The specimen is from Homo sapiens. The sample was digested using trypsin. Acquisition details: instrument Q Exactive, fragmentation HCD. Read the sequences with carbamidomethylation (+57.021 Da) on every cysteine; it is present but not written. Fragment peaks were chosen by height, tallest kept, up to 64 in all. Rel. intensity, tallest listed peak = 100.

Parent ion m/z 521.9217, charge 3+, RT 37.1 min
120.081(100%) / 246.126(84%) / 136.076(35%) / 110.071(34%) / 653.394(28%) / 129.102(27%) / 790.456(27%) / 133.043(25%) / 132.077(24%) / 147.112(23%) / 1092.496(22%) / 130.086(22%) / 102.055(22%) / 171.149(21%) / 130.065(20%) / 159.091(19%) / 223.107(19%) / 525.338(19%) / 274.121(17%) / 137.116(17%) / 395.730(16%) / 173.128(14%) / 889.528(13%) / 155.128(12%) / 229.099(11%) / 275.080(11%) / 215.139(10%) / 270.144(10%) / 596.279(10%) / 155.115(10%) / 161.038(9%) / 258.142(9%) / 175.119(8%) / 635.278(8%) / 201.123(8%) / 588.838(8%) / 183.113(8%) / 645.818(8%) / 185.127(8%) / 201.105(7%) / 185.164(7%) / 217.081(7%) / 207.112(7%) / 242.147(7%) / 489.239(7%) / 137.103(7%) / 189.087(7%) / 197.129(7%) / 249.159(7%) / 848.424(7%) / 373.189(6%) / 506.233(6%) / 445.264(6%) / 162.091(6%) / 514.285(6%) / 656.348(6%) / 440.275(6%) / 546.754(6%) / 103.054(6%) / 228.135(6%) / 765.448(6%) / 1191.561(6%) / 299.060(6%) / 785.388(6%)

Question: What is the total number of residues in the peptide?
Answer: 13 residues in total.

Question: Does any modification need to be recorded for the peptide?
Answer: The answer is no.

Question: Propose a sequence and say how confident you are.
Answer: CLVVDEADRMVEK
Match confidence: secure, 99%

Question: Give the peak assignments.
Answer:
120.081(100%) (none) / 246.126(84%) (a2) / 136.076(35%) (none) / 110.071(34%) (none) / 653.394(28%) (none) / 129.102(27%) (y1-H2O) / 790.456(27%) (none) / 133.043(25%) (a1) / 132.077(24%) (none) / 147.112(23%) (y1) / 1092.496(22%) (y9) / 130.086(22%) (y1-NH3) / 102.055(22%) (immonium E) / 171.149(21%) (none) / 130.065(20%) (none) / 159.091(19%) (none) / 223.107(19%) (none) / 525.338(19%) (none) / 274.121(17%) (b2) / 137.116(17%) (none) / 395.730(16%) (none) / 173.128(14%) (none) / 889.528(13%) (none) / 155.128(12%) (none) / 229.099(11%) (none) / 275.080(11%) (none) / 215.139(10%) (none) / 270.144(10%) (none) / 596.279(10%) (y10++) / 155.115(10%) (none) / 161.038(9%) (none) / 258.142(9%) (y2-H2O) / 175.119(8%) (none) / 635.278(8%) (none) / 201.123(8%) (none) / 588.838(8%) (none) / 183.113(8%) (none) / 645.818(8%) (y11++) / 185.127(8%) (none) / 201.105(7%) (none) / 185.164(7%) (none) / 217.081(7%) (none) / 207.112(7%) (none) / 242.147(7%) (none) / 489.239(7%) (y8++) / 137.103(7%) (none) / 189.087(7%) (none) / 197.129(7%) (none) / 249.159(7%) (none) / 848.424(7%) (y7) / 373.189(6%) (b3) / 506.233(6%) (none) / 445.264(6%) (none) / 162.091(6%) (none) / 514.285(6%) (none) / 656.348(6%) (none) / 440.275(6%) (none) / 546.754(6%) (y9++) / 103.054(6%) (none) / 228.135(6%) (none) / 765.448(6%) (none) / 1191.561(6%) (y10) / 299.060(6%) (none) / 785.388(6%) (none)